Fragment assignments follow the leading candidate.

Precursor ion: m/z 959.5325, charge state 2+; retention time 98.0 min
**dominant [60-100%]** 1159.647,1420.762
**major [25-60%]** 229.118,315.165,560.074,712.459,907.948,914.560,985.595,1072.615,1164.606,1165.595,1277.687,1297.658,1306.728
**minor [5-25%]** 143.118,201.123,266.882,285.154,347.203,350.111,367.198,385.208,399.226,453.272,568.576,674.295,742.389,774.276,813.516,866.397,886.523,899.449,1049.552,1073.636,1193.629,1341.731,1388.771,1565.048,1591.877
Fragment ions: 712.459 (y6), 813.516 (y7 +T), 914.560 (y8 +T), 985.595 (y9 +A), 1072.615 (y10 +S), 1159.647 (y11 +S), 1306.728 (y12 +F), 1420.762 (y13 +N), 229.118 (b2 +EV), 385.208 (b4 +VG), 367.198 (b4-H2O), 742.389 (b7-NH3), 201.123 (a2), 285.154 (int GLN), 453.272 (int PELL)
Suggested sequence: EVVGLNFSSATTPELLLK (confident, 99%)
Monoisotopic mass: 1917.0459 Da
Intensity explained: 51%
Cleavages seen: 10 of 17
Source protein: Cytoplasmic dynein 1 heavy chain 1 (DYNC1H1, Q14204)
Residues: 2616-2633
Species: Homo sapiens
Neutral mass: 1917.050 Da
Order not fixed by the main ion series: E1-V2, V3-G4, P13-K18

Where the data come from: Source species: Homo sapiens. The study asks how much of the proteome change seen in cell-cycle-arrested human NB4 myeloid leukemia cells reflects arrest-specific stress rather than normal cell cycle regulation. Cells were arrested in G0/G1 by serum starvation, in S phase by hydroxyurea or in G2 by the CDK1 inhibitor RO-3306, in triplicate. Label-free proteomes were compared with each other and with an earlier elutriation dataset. The sample: strain: NB4; material: cells; medium: RPMI-1640; method: label-free nanoLC-MS/MS, Q Exactive, Top10 HCD. Spectra were acquired by HCD fragmentation.